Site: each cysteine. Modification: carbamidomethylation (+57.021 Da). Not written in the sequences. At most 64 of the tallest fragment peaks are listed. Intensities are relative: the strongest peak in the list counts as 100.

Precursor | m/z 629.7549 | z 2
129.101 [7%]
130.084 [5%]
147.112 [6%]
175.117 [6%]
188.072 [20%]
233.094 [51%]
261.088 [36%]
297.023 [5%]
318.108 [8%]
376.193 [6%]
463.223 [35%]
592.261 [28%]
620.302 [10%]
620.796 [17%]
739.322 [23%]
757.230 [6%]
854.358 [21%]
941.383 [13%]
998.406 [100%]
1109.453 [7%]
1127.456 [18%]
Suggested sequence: MEGSDFESSGGR
Match probability: 0.99
Theoretical neutral mass: 1257.4932 Da
Mass error: +1.6 ppm
Explained intensity: 82%
Backbone bonds with an ion: 9 of 11
Protein match: Inhibitor of growth protein 5 (ING5, Q8WYH8)
Protein positions: 115-126
Neutral mass: 1257.495 Da
Stretches of unproven order: S9-G11
Fragment annotation:
129.101 [7%] = ?
130.084 [5%] = ?
147.112 [6%] = ?
175.117 [6%] = y1
188.072 [20%] = ?
233.094 [51%] = a2
261.088 [36%] = b2
297.023 [5%] = ?
318.108 [8%] = b3
376.193 [6%] = y4
463.223 [35%] = y5
592.261 [28%] = y6
620.302 [10%] = ?
620.796 [17%] = ?
739.322 [23%] = y7
757.230 [6%] = ?
854.358 [21%] = y8
941.383 [13%] = y9
998.406 [100%] = y10
1109.453 [7%] = y11-H2O
1127.456 [18%] = y11

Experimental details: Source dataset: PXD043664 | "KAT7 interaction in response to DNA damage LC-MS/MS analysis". Origin (species): Homo sapiens. Sample conditions: strain: HCT116; material: cells, KAT7 immunoprecipitate; extract: anti-KAT7 immunoprecipitation. For digestion, trypsin was used. The mass spectrometer used was Orbitrap Exploris 480, with HCD as the fragmentation method.